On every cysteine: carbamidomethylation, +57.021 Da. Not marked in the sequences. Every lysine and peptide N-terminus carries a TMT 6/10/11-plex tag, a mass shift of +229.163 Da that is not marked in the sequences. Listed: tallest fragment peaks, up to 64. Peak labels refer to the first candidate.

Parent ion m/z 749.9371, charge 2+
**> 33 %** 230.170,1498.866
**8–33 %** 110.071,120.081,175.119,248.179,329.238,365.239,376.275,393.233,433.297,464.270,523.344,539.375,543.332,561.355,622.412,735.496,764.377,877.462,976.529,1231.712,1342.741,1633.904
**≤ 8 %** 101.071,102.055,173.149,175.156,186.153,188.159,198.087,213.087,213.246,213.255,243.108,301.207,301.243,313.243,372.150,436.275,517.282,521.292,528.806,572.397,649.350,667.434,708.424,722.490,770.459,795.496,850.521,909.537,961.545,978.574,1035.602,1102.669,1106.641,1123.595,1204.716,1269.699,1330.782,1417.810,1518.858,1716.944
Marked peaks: 230.170 = cleaved tag, 1498.866 = precursor, 764.377 = b5, 376.275 = y1, 393.233 = b1, 523.344 = y2, 877.462 = b6, 735.496 = y4, 622.412 = y3, 120.081 = imm F, 464.270 = b2, 976.529 = b7, 365.239 = a1, 101.071 = imm Q, 1106.641 = y8, 1035.602 = y7, 521.292 = b3, 649.350 = b4, 850.521 = y5, 1123.595 = b8, 372.150 = int(AGQD), 978.574 = y6, 436.275 = a2
Best hit: YAGQDIVFK (99%)
Chemical formula: C65[13C]8H113N13[15N]2O18 | Precursor error: -0.0 ppm | Matched intensity: 58% | Backbone bonds with an ion: 8 of 8 | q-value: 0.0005 | Organism: Homo sapiens

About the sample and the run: Organism(s): Homo sapiens. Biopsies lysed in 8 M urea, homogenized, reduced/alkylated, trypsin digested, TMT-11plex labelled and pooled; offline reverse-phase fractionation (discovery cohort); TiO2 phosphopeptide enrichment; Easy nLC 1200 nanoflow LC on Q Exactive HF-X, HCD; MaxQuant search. Protein digestion was performed with trypsin. Mass spectrometer: Q Exactive HF-X. The peak lists were processed by MaxQuant, which moves fragments of known charge to their 1+ m/z.